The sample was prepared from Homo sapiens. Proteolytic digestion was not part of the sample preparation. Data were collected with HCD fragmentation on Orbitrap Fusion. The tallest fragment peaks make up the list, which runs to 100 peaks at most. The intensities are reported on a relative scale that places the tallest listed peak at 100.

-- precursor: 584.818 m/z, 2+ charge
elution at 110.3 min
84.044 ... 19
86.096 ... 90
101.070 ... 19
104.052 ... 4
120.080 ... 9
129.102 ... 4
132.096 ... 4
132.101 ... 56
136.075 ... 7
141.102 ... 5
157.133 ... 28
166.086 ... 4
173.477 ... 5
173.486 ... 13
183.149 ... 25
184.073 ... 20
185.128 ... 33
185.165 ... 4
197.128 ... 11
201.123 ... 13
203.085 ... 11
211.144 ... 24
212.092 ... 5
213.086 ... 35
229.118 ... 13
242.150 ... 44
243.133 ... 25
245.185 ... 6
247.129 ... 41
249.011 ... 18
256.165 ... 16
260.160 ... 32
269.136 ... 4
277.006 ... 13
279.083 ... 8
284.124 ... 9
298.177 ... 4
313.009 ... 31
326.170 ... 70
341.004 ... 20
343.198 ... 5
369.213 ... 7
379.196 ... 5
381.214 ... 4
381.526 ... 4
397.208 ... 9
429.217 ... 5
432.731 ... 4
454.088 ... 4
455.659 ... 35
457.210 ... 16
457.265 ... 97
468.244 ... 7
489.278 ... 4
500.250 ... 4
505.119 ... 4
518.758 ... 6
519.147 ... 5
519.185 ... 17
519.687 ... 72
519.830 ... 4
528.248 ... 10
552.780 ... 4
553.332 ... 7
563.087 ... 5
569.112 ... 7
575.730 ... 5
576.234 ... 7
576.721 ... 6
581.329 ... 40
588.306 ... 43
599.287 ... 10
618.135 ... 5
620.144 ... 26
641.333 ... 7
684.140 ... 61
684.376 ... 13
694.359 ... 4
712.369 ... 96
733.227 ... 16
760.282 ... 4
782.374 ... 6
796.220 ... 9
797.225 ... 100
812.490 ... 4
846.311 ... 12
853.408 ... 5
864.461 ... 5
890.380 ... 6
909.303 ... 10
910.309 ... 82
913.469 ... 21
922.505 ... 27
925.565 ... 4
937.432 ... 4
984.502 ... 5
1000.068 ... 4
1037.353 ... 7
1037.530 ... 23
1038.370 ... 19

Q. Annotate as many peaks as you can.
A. 132.10 -> y1 +L | 247.13 -> y2 +D | 457.27 -> y4 +PL | 588.31 -> y5 +M | 913.47 -> y8 +PDL | 984.50 -> y9 +A | 185.13 -> b2 +AL | 256.17 -> b3 +A | 468.24 -> b5 +PD | 581.33 -> b6 +L | 712.37 -> b7 +M | 922.51 -> b9 +PL | 1037.53 -> b10 +D | 229.12 -> y2-H2O | 694.36 -> b7-H2O | 157.13 -> a2 | 553.33 -> a6 | 684.38 -> a7 | 284.12 -> internal-APD | 326.17 -> internal-PDL | 397.21 -> internal-LAPD | 457.21 -> internal-PDLM | 86.10 -> L/I immonium | 104.05 -> M immonium

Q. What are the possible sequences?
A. ALAPDLMPLDL
How sure: firm

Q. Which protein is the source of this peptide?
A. Zinc finger protein 516 (ZNF516, Q92618), residues 725 to 735.

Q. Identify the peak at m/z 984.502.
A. mz=984.502; ion=y9; description=the last 9 residues (APDLMPLDL), charge 1+

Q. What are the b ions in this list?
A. b2, b3, b5, b6, b7, b9 and b10.

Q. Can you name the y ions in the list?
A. y1, y2, y4, y5, y8 and y9.